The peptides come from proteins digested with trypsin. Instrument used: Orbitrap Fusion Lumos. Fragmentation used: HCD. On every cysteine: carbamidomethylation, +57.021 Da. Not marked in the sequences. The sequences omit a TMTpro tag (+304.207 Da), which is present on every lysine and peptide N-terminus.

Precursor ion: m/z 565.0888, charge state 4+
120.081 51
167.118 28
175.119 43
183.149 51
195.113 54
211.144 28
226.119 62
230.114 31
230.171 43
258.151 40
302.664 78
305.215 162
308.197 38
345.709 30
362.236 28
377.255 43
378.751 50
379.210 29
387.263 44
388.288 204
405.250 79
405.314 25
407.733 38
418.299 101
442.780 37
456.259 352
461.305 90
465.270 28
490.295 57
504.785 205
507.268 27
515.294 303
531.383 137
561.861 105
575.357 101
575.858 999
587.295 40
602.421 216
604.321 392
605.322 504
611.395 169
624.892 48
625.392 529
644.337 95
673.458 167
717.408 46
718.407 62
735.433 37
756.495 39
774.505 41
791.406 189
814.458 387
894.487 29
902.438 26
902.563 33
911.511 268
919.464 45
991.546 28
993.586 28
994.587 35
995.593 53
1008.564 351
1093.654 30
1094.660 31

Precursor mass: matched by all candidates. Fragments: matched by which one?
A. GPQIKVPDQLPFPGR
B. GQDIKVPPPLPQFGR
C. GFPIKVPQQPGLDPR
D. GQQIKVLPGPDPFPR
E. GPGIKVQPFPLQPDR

B.

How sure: 0.99
Ions assigned:
175.12 → y(1)
379.21 → y(3)
507.27 → y(4)
604.32 → y(5)
302.66 → y(5)++
717.41 → y(6)
814.46 → y(7)
407.73 → y(7)++
911.51 → y(8)
456.26 → y(8)++
1008.56 → y(9)
504.79 → y(9)++
362.24 → b(1)
490.30 → b(2)
605.32 → b(3)
718.41 → b(4)
575.86 → b(5)++
625.39 → b(6)++
587.30 → y(5)-NH3
894.49 → y(8)-NH3
991.55 → y(9)-NH3
167.12 → int. PP-CO
183.15 → int. PL-CO
195.11 → int. PP
211.14 → int. PL
226.12 → int. PQ
308.20 → int. PPL
405.25 → int. PPPL
120.08 → imm. F
305.22 → intact tag